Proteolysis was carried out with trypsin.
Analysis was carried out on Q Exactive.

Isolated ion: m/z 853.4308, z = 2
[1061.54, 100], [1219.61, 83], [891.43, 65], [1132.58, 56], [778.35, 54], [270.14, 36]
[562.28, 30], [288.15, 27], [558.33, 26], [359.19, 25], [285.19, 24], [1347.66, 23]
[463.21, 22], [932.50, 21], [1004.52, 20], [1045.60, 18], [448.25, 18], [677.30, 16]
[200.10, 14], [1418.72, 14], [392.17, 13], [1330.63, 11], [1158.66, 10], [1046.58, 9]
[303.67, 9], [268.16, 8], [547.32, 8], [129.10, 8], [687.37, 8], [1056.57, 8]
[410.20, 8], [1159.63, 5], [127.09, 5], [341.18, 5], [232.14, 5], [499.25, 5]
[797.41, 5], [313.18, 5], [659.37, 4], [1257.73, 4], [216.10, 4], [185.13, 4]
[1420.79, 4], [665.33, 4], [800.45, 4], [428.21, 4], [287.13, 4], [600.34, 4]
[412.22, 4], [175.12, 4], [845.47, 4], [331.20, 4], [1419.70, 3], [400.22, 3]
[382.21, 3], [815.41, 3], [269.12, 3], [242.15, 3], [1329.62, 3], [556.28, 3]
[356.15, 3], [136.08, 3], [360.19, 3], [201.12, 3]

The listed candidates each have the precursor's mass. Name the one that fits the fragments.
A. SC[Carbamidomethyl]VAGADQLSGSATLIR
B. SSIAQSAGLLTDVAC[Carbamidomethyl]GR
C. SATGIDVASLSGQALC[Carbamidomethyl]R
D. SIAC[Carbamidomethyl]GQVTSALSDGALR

Option: B; peptide: SSIAQSAGLLTDVAC[Carbamidomethyl]GR. b and y ions matched in the spectrum: 2 for A, 15 for B, 1 for C and 2 for D.

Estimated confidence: 99%
Matched peaks: 175.12 = y_1, 185.13 = int. IA, 200.10 = int. AQ, 201.12 = int. SI, 216.10 = int. QS, 232.14 = y_2, 242.15 = int. AGL, 269.12 = int. AQS-H2O, 270.14 = b_3-H2O, 287.13 = int. AQS, 288.15 = b_3, 313.18 = int. IAQ, 331.20 = a_4, 341.18 = b_4-H2O, 359.19 = b_4, 392.17 = y_3, 400.22 = int. SIAQ, 463.21 = y_4, 556.28 = b_6-H2O, 562.28 = y_5, 665.33 = y_13-H2O++, 677.30 = y_6, 778.35 = y_7, 797.41 = b_9-H2O, 891.43 = y_8, 1004.52 = y_9, 1061.54 = y_10, 1132.58 = y_11, 1219.61 = y_12, 1347.66 = y_13